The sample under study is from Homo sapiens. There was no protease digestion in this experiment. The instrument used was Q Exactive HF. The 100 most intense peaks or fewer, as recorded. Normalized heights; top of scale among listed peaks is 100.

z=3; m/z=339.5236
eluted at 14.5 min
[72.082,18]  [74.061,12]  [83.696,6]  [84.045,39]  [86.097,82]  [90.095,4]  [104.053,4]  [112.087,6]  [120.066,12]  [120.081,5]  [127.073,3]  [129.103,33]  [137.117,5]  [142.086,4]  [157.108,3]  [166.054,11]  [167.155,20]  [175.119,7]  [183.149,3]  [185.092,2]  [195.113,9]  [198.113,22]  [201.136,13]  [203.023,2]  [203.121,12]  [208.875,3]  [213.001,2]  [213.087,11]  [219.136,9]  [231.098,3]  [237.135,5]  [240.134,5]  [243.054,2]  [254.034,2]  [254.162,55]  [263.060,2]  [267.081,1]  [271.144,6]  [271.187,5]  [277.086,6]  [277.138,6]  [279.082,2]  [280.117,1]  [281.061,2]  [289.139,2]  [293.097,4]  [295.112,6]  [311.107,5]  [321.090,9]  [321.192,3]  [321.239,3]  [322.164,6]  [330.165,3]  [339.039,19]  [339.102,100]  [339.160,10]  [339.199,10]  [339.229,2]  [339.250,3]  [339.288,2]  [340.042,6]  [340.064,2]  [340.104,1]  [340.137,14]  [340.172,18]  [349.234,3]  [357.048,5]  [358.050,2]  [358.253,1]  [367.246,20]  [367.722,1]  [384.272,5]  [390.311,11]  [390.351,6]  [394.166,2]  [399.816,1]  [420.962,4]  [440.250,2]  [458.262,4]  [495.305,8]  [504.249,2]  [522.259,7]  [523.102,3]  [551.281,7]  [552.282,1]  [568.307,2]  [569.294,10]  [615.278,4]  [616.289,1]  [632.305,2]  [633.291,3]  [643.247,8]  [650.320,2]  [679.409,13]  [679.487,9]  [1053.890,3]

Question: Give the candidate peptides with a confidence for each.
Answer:
1) RPIQKVEM(ox) (99%)

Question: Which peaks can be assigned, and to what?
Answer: Imm-L/I (86.097); b2 (254.162); Imm-E-H2O (84.045); b3 (367.246); Imm-V (72.082); y1 (166.054); b4 (495.305); y4 (522.259); b3-H2O++ (175.119); y2-H2O (277.086); Imm-R-NH3 (112.087); b2-NH3 (237.135); Imm-M (104.053); y4-CH4SO (458.262); b3-H2O (349.234); y5-NH3 (633.291); y3-CH4SO (330.165); y2-CH4SO (231.098); y4-H2O (504.249); y3 (394.166); y5-H2O (632.305); y5 (650.320)